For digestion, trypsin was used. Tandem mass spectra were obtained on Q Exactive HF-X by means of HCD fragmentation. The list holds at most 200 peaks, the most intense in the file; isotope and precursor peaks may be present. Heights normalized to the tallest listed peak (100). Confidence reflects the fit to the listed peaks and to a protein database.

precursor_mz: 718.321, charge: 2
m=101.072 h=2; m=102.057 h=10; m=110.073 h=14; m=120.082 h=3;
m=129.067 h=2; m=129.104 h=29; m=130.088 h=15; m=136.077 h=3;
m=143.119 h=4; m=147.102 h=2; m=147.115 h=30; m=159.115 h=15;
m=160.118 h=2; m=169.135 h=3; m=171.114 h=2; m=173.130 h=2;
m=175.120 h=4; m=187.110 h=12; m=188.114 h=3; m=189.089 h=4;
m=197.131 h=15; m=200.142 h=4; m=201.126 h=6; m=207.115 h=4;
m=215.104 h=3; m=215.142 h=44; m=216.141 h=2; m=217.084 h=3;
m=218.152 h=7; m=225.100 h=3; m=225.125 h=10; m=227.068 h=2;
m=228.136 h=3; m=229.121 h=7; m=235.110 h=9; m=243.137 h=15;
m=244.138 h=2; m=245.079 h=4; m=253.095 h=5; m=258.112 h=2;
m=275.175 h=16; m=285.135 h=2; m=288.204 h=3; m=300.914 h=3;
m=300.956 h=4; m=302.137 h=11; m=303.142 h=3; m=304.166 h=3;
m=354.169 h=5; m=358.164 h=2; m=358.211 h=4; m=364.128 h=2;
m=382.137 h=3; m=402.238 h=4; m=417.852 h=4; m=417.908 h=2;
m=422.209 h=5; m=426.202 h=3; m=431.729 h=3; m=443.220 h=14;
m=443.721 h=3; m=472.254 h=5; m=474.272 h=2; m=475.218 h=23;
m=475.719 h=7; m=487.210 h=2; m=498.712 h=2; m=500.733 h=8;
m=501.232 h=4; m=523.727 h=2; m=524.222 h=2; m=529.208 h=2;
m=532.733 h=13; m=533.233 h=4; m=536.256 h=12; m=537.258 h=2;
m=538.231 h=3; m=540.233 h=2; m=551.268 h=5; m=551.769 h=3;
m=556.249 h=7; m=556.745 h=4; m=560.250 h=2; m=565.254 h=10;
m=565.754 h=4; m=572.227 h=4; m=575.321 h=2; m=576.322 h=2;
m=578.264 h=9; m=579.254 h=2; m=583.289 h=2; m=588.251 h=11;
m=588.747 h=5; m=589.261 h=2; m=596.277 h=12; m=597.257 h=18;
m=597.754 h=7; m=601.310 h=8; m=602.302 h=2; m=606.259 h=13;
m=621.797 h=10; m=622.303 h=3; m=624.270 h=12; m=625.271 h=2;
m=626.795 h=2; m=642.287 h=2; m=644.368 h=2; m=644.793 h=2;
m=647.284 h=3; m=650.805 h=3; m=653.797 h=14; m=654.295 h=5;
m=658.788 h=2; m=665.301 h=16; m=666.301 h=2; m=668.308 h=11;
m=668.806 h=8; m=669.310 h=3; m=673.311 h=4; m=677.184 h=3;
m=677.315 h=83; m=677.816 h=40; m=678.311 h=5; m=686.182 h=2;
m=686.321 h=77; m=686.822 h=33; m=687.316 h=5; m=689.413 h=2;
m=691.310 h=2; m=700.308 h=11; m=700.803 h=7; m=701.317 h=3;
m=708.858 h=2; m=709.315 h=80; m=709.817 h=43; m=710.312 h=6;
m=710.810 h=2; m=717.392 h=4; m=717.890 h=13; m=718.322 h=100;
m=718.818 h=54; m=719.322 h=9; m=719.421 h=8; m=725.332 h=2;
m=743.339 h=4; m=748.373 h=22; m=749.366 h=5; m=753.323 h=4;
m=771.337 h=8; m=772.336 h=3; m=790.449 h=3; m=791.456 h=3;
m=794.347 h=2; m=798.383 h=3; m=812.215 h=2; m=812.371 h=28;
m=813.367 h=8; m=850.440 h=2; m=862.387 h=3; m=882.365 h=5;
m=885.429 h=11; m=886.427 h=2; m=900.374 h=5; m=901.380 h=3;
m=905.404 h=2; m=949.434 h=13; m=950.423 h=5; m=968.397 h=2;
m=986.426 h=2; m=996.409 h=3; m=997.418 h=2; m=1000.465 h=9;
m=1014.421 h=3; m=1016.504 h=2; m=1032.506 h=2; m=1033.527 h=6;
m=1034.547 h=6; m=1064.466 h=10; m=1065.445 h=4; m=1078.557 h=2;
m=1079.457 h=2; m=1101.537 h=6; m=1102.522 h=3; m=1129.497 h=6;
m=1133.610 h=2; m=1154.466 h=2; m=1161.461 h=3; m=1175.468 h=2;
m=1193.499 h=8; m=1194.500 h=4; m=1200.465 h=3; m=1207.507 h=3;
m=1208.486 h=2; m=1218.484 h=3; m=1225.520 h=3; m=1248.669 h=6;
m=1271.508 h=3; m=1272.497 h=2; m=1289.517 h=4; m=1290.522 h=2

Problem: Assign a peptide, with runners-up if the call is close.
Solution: ELEDHFENM(ox)GAK
Reliability: 0.99
Alternatives: n/a

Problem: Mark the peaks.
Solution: internal-GA-CO at 101.07, a1 at 102.06, immonium H at 110.07, immonium F at 120.08, internal-GA at 129.07, y1-H2O at 129.10, y1-NH3 at 130.09, y1 at 147.12, y2-H2O at 200.14, y2-NH3 at 201.13, a2 at 215.14, internal-ED-CO at 217.08, y2 at 218.15, internal-DH-CO at 225.10, b2-H2O at 225.13, internal-ED-H2O at 227.07, b2 at 243.14, b2+i at 244.14, internal-ED at 245.08, internal-DH at 253.10, y3 at 275.18, b3-H2O at 354.17, internal-LED at 358.16, y4-CH4SO at 358.21, internal-EDH-H2O at 364.13, internal-EDH at 382.14, y4 at 422.21, y8-CH4SO^2 at 443.22, y8-CH4SO^2+i at 443.72, y5-CH4SO at 472.25, y8^2 at 475.22, y8^2+i at 475.72, b4 at 487.21, b8-H2O^2 at 498.71, y9-CH4SO^2 at 500.73, y9-CH4SO^2+i at 501.23, y9-H2O^2 at 523.73, y9-NH3^2 at 524.22, internal-EDHF at 529.21, y9^2 at 532.73, y9^2+i at 533.23, y5 at 536.26, y5+i at 537.26, y10-CH4SO^2 at 565.25, y10-CH4SO^2+i at 565.75, b9-H2O^2 at 572.23, y10-H2O^2 at 588.25, y10-H2O^2+i at 588.75, a5 at 596.28, y10^2 at 597.26, y10^2+i at 597.75, b5-H2O at 606.26, y11-CH4SO^2 at 621.80, y11-CH4SO^2+i at 622.30, b5 at 624.27, b5+i at 625.27, y11-H2O^2 at 644.79, y6-H2O at 647.28, y11^2 at 653.80, y11^2+i at 654.30, y6 at 665.30, y6+i at 666.30, p-CH4SO^2 at 686.32, p-CH4SO^2+i at 686.82, p-H2O^2 at 709.32, p-H2O^2+i at 709.82, p-H2O^2+2i at 710.31, p-H2O^2+3i at 710.81, p^2 at 718.32, p^2+i at 718.82, p^2+2i at 719.32, a6 at 743.34, y7-CH4SO at 748.37, b6-H2O at 753.32, b6 at 771.34, b6+i at 772.34, y7-H2O at 794.35, y7 at 812.37, b7-H2O at 882.37, y8-CH4SO at 885.43, y8-CH4SO+i at 886.43, b7 at 900.37, b7+i at 901.38, y8 at 949.43, a8 at 986.43, b8-H2O at 996.41, b8-H2O+i at 997.42, y9-CH4SO at 1000.47, b8 at 1014.42, y9 at 1064.47, y10-CH4SO at 1129.50, b9 at 1161.46, y10 at 1193.50, y10+i at 1194.50, b10-H2O at 1200.47, b10 at 1218.48, b11-CH4SO at 1225.52, b11-H2O at 1271.51, b11 at 1289.52, b11+i at 1290.52

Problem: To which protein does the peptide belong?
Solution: Chaperonin GroEL (groL, A0AB35G257, Leuconostoc gelidum), residues 60 to 71; it is shared, with other genes numbering 3.

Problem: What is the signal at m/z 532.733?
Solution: m/z 532.733: y9^2, the last 9 residues (DHFENMGAK), charge 2+.